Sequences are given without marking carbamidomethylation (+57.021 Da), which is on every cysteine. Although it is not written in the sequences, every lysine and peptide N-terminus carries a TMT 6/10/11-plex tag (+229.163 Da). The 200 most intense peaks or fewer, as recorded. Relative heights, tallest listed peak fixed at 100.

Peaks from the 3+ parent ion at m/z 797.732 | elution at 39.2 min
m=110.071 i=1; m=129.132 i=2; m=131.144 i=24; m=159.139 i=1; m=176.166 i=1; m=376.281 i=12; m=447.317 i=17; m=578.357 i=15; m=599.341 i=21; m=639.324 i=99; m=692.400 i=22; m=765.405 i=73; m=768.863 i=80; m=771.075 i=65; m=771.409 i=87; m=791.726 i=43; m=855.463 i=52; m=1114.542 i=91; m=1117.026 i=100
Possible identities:
* GQKY[Phospho]FDSGDYNMAK, probability 90%
Elemental formula: C95[13C]12H163N21[15N]3O33PS | Calculated monoisotopic mass: 2390.1586 Da | Neutral mass: 2390.174 Da | Order not fixed by the main ion series: G1-D6, S7-D9
What each peak is: b6^2+ at 639.324, y8 at 1114.542, b9^2+ at 768.863, y5 at 855.463, parent-H2O^3+ at 791.726, reporter ion at 131.144, y4 at 692.400, y2 at 447.317, y3 at 578.357, y1 at 376.281, reporter ion at 129.132

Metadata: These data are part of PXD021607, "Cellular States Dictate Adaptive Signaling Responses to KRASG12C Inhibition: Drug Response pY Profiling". The sample under study is from Homo sapiens. Experimental condition: material: KRAS G12C lung cancer cell lines; genotype: KRAS G12C; extract: phosphotyrosine peptide enrichment (anti-pY-1000 and IMAC). Protease: trypsin. The instrument used was Q Exactive.